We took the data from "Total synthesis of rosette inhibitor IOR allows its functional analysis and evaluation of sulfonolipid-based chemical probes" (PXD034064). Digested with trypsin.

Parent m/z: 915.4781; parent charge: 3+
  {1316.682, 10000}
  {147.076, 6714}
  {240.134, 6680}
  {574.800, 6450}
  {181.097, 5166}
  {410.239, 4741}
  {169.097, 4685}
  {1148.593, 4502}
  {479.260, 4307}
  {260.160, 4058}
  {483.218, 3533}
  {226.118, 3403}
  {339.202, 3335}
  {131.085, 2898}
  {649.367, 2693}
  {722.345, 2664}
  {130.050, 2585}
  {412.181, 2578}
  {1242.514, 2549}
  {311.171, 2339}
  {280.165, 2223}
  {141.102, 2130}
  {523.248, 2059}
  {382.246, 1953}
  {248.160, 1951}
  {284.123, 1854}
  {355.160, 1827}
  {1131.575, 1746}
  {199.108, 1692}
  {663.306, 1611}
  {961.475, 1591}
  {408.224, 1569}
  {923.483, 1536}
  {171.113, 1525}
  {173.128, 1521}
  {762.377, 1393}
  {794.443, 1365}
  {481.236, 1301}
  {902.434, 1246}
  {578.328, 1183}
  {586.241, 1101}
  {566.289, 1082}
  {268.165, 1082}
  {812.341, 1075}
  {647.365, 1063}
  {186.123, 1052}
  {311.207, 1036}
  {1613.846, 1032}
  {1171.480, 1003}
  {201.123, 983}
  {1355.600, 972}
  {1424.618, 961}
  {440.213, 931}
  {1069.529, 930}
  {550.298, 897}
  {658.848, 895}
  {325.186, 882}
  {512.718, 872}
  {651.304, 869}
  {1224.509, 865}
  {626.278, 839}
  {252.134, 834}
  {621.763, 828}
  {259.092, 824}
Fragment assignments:
  248.160 y2 +TK
  794.443 y7
  923.483 y8 +E
  1148.593 y10 +PQ
  574.800 y10²⁺
  1316.682 y12 +PA
  658.848 y12²⁺
  1613.846 y15 +PTV
  171.113 b2 +VA
  268.165 b3 +P
  339.202 b4 +A
  410.239 b5 +A
  578.328 b7 +PA
  649.367 b8 +A
  1131.575 b13
  566.289 y10-NH3²⁺
  311.207 a4
  382.246 a5
  240.134 int APA
  284.123 int PAD
  311.171 int APAA
  355.160 int PQE
  408.224 int PAAPA
  412.181 int PADQ
  479.260 int PAAPAA
  483.218 int PADQA
  523.248 int PAPQE
Best hit: VAPAAPAAPADQAPTVPAPQEFNTAITK
Estimated confidence: 90%
Modified residues: none
Precursor error: -2.0 ppm
Explained intensity: 53%
Backbone bonds with an ion: 12 of 27
Peptide ends: one end was not made by the enzyme
Order not shown by the fragments: V1-A2, P6-A7, P9-A13, P14-V16, P17-A18, P19-Q20, F22-I26, T27-K28